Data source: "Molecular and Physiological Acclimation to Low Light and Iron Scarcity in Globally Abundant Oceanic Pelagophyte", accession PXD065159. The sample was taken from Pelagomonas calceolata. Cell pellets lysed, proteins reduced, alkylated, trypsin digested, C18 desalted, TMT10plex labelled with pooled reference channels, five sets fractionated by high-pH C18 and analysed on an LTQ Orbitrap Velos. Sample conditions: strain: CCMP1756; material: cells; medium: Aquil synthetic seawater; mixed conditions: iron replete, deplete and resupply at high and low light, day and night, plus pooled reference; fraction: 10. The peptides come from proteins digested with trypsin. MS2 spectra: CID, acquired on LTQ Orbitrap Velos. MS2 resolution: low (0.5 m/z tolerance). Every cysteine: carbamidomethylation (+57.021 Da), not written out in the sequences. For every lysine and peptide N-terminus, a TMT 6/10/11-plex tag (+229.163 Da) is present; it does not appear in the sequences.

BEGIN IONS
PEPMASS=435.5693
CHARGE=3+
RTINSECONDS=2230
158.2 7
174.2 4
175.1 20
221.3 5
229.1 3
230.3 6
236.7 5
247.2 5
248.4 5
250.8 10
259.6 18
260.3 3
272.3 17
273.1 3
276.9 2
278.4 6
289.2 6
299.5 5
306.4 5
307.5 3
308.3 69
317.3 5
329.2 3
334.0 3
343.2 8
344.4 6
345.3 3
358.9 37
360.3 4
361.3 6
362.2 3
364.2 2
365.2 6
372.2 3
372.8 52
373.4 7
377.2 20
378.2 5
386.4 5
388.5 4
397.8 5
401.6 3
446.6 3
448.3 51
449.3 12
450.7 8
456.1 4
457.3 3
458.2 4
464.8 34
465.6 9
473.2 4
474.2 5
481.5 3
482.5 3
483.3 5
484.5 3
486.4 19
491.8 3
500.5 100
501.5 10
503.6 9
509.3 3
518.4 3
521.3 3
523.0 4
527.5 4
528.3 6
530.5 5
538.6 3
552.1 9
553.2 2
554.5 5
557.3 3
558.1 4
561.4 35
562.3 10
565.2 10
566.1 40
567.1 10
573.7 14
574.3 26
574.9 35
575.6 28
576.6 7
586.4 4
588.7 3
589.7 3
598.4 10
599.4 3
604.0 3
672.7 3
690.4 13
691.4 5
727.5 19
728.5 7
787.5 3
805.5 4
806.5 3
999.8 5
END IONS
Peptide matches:
#1 NRDEIAAMR (confident)
Elemental formula: C50[13C]4H94N17[15N]O17S; Calculated monoisotopic mass: 1303.6870 Da; Error: -0.7 ppm; Intensity explained: 50%; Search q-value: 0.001; Organism: Pelagomonas calceolata; Precursor neutral mass: 1303.686 Da
Fragment annotation:
- y1, 175.1
- b2 2+, 250.8
- b3 2+, 308.3
- b4 2+, 372.8
- y3, 377.2
- y3 isotope, 378.2
- y4, 448.3
- y4 isotope, 449.3
- b6 2+, 464.8
- b2-NH3, 483.3
- b7 2+, 500.5
- y5, 561.4
- y5 isotope, 562.3
- b8 2+, 566.1
- b3-NH3, 598.4
- b3-NH3 isotope, 599.4
- y6, 690.4
- y6 isotope, 691.4
- b4-NH3, 727.5
- b4-NH3 isotope, 728.5
- y7, 805.5